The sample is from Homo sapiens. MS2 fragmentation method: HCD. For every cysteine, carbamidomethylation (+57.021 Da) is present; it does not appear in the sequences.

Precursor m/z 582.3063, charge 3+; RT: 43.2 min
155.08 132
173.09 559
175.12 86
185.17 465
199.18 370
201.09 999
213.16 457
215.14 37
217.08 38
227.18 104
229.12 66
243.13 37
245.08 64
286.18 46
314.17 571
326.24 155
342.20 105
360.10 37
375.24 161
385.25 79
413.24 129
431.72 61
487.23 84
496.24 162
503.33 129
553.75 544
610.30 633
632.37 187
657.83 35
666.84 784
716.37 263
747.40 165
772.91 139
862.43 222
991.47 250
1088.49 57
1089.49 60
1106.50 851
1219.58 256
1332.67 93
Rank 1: AELVLIDEDDEKSLR
Reliability: 0.99
Molecular formula: C74H125N19O29
Theoretical neutral mass: 1743.8891 Da
Precursor error: +4.6 ppm
Precursor neutral mass: 1743.897 Da
Order not fixed by the main ion series: A1-E2, S13-L14
Ion assignments:
173.09  a(2)
175.12  y(1)
185.17  int LV-CO
199.18  int LI-CO
201.09  b(2)
213.16  int LV
215.14  int EL-CO
217.08  int DE-CO
227.18  int LI
229.12  int ID
243.13  int EL
245.08  int DE
286.18  a(3)
314.17  b(3)
326.24  int LVL
342.20  int ELV
360.10  int DED
375.24  y(3)
385.25  a(4)
413.24  b(4)
431.72  y(7) 2+
487.23  y(8)-H2O 2+
496.24  y(8) 2+
503.33  y(4)
553.75  y(9) 2+
610.30  y(10) 2+
632.37  y(5)
657.83  y(11)-H2O 2+
666.84  y(11) 2+
716.37  y(12) 2+
747.40  y(6)
772.91  y(13) 2+
862.43  y(7)
991.47  y(8)
1088.49  y(9)-H2O
1089.49  y(9)-H2O isotope
1106.50  y(9)
1219.58  y(10)
1332.67  y(11)